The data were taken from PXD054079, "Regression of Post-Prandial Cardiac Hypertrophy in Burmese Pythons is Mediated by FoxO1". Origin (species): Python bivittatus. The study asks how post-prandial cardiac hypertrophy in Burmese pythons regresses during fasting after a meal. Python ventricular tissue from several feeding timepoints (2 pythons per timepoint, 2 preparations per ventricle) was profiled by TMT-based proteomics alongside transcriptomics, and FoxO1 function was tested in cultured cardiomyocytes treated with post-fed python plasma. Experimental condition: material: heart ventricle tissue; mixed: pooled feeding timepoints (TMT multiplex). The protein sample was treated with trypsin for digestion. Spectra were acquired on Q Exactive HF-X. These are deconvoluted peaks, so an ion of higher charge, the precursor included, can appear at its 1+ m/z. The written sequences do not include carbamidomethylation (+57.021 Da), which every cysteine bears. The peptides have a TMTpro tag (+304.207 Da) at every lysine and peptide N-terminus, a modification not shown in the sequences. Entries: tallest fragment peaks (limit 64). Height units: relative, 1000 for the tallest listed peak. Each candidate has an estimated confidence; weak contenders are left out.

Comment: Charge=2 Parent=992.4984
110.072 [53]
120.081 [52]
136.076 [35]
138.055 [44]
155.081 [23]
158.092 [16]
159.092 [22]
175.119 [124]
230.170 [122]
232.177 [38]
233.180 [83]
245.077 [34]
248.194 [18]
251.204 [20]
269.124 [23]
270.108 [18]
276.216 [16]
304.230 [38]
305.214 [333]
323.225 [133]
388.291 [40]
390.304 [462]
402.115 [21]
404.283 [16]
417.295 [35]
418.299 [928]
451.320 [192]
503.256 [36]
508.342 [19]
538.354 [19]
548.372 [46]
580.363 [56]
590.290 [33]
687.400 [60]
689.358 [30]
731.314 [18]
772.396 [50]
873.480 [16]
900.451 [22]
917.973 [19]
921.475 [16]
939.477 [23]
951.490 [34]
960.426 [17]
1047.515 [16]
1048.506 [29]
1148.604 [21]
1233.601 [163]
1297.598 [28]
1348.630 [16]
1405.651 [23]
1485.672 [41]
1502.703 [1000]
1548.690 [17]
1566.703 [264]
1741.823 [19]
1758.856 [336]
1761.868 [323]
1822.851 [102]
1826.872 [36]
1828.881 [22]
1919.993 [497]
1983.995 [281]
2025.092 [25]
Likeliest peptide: IPGN(deam)WFQM(ox)VSAQER
Certainty: strong, 85%
Chemical formula: C82[13C]7H135N21[15N]2O26S | Precursor mass error: -1.1 ppm | Matched intensity: 60% | Bonds covered: 8 of 13 | Source protein: Filamin-C (FLNC, A0A9F5IMK9) | Observed mass: 1982.982 Da | Stretches of unproven order: P2-N4, F6-Q7, A11-E13
Peaks accounted for:
m/z 120.081: Imm-F
m/z 158.092: y1-NH3
m/z 159.092: Imm-W
m/z 175.119: y1
m/z 270.108: PGN(deam) internal
m/z 305.214: whole tag
m/z 390.304: a1
m/z 418.299: b1
m/z 503.256: y4
m/z 590.290: y5
m/z 687.400: b4
m/z 689.358: y6
m/z 731.314: PGN(deam)WFQ internal
m/z 772.396: y7-CH4SO
m/z 873.480: b5
m/z 900.451: y8-CH4SO
m/z 1047.515: y9-CH4SO
m/z 1148.604: b7
m/z 1233.601: y10-CH4SO
m/z 1297.598: y10
m/z 1348.630: y11-CH4SO
m/z 1405.651: y12-CH4SO
m/z 1502.703: y13-CH4SO
m/z 1548.690: y13-H2O
m/z 1566.703: y13
m/z 1983.995: parent